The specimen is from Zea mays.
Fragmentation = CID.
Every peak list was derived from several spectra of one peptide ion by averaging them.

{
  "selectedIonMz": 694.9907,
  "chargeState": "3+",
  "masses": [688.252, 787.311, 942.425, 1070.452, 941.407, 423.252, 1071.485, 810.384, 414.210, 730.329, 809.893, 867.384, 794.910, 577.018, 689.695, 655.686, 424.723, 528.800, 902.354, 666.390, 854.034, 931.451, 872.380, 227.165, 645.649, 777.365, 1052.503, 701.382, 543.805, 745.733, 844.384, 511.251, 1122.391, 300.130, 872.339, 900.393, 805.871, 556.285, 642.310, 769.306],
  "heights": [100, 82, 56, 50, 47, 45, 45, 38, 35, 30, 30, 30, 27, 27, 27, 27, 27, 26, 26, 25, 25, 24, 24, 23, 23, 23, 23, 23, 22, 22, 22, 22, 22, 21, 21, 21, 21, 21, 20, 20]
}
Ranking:
1. EEDWQVLLEMEEEYIK: 0.90
Modified residues: none
Monoisotopic mass: 2081.9503 Da
Explained intensity: 29%
Bond coverage: 5 of 15
Interpreted peaks: internal-WQV = 414.210, y3+ = 423.252, b6-H2O+ = 769.306, b6+ = 787.311, b7+ = 900.393, y7+ = 941.407, y7+ 13C = 942.425, y8+ = 1070.452